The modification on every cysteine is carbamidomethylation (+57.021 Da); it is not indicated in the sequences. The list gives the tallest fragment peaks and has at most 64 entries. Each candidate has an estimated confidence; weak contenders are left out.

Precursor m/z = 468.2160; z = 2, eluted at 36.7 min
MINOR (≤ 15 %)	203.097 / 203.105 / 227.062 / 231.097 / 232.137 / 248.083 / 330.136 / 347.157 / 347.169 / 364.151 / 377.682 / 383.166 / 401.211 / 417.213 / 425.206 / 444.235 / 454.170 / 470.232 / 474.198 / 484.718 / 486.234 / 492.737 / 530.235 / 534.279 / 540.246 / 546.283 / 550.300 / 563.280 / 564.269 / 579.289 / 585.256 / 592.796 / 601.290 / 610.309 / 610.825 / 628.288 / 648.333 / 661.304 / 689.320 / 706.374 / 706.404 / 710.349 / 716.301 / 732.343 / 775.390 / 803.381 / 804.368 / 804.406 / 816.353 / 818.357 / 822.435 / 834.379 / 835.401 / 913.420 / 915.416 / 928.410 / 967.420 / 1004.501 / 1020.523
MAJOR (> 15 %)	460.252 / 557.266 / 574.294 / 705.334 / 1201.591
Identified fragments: y(2) +GR 232.137, y(3) +D 347.169, y(4) +I 460.252, y(5) +N 574.294, y(6) +M 705.334, y(7) +E 834.379, b(2) +TE 231.097, y(3)-NH3 330.136, y(5)-NH3 557.266, y(7)-H2O 816.353, a(2) 203.105, internal MNID 474.198
Best match: TEMNIDGR - 99%
Molecular formula: C36H62N12O15S
Calculated monoisotopic mass: 934.4178 Da
Matched intensity: 52%
Bonds covered: 6 of 7
Protein: Enoyl-[acyl-carrier-protein] reductase, mitochondrial (etr1, Q10488)
Residues: 128-135
Neutral mass: 934.417 Da
Residues whose order the peaks leave open: G7-R8

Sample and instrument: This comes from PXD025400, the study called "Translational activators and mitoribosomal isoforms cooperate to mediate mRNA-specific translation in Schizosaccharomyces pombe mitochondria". Species: Schizosaccharomyces pombe 927. For digestion, trypsin was used. Spectrometer: timsTOF Pro.